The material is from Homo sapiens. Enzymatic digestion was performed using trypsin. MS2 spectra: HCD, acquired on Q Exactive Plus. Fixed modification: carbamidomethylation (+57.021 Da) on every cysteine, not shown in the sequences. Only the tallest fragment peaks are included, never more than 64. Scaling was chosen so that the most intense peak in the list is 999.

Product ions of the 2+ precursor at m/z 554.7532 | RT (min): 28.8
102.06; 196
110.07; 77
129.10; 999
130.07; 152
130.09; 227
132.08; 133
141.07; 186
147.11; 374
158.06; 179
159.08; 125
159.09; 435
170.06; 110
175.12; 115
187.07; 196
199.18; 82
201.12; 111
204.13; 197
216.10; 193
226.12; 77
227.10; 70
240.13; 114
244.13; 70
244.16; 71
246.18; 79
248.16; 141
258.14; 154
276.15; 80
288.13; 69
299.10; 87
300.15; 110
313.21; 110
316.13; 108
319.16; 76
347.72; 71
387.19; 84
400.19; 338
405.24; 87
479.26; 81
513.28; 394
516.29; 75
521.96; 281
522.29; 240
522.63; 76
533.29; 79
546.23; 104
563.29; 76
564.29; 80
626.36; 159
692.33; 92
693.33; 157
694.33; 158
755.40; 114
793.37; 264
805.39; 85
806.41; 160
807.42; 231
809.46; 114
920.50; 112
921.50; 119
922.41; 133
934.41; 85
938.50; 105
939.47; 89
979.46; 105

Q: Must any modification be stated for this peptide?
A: Nope.

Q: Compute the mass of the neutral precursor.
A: Take the m/z, subtract 1.00728, multiply what remains by 2, and you get 1107.492 Da.

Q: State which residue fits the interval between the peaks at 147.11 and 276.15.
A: gap=129.04; residue=glutamate (E); residue mass=129.04

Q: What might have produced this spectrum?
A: WEMEKEEK
Estimated confidence: 0.99

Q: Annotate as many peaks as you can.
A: 147.11 is y1, 276.15 is y2, 533.29 is y4, 793.37 is y6, 922.41 is y7, 316.13 is b2, 129.10 is y1-H2O, 130.09 is y1-NH3, 258.14 is y2-H2O, 387.19 is y3-H2O, 288.13 is a2, 546.23 is prec-NH3(2+), 102.06 is E immonium, 159.09 is W immonium

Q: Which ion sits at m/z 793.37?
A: What appears at m/z 793.37 is y6, namely the last 6 residues (MEKEEK), charge 1+.